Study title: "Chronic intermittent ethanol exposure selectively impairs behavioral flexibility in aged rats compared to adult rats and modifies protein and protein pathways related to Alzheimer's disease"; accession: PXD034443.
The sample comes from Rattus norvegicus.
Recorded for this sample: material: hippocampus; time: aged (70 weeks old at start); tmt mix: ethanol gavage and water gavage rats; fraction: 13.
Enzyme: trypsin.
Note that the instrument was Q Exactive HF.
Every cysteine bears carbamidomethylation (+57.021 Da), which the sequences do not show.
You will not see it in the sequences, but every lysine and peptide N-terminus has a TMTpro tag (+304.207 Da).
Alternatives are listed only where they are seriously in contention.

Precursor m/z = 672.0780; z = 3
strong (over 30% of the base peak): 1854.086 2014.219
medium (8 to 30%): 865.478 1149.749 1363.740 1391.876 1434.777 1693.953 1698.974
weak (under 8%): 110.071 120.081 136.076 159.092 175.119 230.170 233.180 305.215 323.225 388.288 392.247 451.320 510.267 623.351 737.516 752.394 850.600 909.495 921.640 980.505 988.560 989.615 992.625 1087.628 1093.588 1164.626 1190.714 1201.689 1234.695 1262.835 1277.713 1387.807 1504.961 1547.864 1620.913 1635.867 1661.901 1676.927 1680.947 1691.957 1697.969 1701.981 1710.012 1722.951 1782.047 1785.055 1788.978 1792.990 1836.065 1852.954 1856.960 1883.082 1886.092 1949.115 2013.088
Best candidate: KLALDIEIATYR
How sure: 90%
Also possible: KLALDLEIATYR (confidence 5%)
The sequence fits with Ile and with Leu.
Modified residues: only the fixed ones; Formula: C80[13C]14H158N18[15N]4O25; Backbone bonds with an ion: 9 of 11; Neutral mass: 2013.212 Da
Peak labels (top candidate): 175.119 [y1], 510.267 [y4], 623.351 [y5], 752.394 [y6], 865.478 [y7], 980.505 [y8], 1093.588 [y9], 1164.626 [y10], 1277.713 [y11], 737.516 [b1], 850.600 [b2], 921.640 [b3], 1149.749 [b5], 1262.835 [b6], 1391.876 [b7], 1504.961 [b8], 2014.219 [p], 136.076 [immonium Y], 305.215 [cleaved tag]